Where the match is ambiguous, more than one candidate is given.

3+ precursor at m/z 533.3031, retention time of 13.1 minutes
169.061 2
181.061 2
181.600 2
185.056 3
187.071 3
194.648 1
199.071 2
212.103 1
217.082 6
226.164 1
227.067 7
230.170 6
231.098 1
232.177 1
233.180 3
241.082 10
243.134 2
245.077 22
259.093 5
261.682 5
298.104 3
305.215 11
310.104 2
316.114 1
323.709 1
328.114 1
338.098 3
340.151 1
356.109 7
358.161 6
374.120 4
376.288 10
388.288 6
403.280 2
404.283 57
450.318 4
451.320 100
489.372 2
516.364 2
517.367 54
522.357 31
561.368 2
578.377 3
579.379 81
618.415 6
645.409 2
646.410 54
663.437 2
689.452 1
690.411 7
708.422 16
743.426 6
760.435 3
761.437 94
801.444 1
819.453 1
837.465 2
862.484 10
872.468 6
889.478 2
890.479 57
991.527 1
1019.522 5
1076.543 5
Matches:
  (+304.21)-VLEDEEGAK(+304.21) (high, 99%)
Formula: C57[13C]14H118N12[15N]4O24; Calculated monoisotopic mass: 1596.8856 Da; Precursor error: +1.2 ppm; Explained intensity: 93%; Cleavages seen: 8 of 8; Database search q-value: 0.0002; Species: Mus musculus
Annotated peaks:
451.320: y1 +K(+304.21)
226.164: y1++
522.357: y2 +A
261.682: y2++
579.379: y3 +G
708.422: y4 +E
837.465: y5 +E
404.283: b1 +(+304.21)-V
517.367: b2 +L
646.410: b3 +E
761.437: b4 +D
890.479: b5 +E
1019.522: b6 +E
1076.543: b7 +G
561.368: y3-H2O
690.411: y4-H2O
819.453: y5-H2O
743.426: b4-H2O
872.468: b5-H2O
376.288: a1
489.372: a2
618.415: a3
862.484: a5
991.527: a6
169.061: int(EG-H2O)
187.071: int(EG)
217.082: int(ED-CO)
227.067: int(ED-H2O)
231.098: int(EE-CO)
241.082: int(EE-H2O)
243.134: int(LE)
245.077: int(ED)
259.093: int(EE)
298.104: int(EEG-H2O)
316.114: int(EEG)
340.151: int(LED-H2O)
356.109: int(EDE-H2O)
358.161: int(LED)
374.120: int(EDE)
305.215: cleaved tag

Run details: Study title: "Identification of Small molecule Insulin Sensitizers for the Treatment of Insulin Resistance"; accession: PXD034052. The sample was prepared from Mus musculus. Sample conditions: multiplex: pooled TMTpro-16plex channels of mixed experimental conditions. Digestion of the proteins employed trypsin. Measured on Orbitrap Eclipse (HCD).